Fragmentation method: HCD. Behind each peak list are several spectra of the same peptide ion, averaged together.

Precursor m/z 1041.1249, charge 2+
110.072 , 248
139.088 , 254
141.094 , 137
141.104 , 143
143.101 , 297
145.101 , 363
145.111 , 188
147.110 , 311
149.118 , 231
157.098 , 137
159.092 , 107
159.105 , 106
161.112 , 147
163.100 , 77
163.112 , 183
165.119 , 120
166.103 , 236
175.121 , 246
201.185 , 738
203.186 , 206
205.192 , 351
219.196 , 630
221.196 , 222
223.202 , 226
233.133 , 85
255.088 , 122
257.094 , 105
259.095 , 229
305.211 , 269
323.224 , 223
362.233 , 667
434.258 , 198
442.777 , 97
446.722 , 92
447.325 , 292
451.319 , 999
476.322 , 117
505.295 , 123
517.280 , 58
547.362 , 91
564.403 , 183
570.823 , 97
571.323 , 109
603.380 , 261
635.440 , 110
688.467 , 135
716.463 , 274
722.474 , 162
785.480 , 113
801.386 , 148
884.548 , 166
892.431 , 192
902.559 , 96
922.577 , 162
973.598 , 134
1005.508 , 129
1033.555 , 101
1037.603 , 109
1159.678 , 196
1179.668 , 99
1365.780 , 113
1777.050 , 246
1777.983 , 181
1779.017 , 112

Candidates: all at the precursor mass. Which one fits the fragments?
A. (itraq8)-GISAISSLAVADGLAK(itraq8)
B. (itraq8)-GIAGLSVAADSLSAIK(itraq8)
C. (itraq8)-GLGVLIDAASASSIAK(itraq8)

Answer: B, (itraq8)-GIAGLSVAADSLSAIK(itraq8). b and y ions matched: 3 for A, 14 for B and 4 for C.

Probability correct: 0.99
Assignments: y1+ at 451.319; y2+ at 564.403; y3+ at 635.440; y4+ at 722.474; y6+ at 922.577; y7+ at 1037.603; y9+ at 1179.668; y11+ at 1365.780; b1+ at 362.233; b4+ at 603.380; b5+ at 716.463; b7+ at 902.559; b8+ at 973.598; b10+ at 1159.678; b6-H2O+ at 785.480; b7-H2O+ at 884.548; a2+ at 447.325; a5+ at 688.467; whole tag at 305.211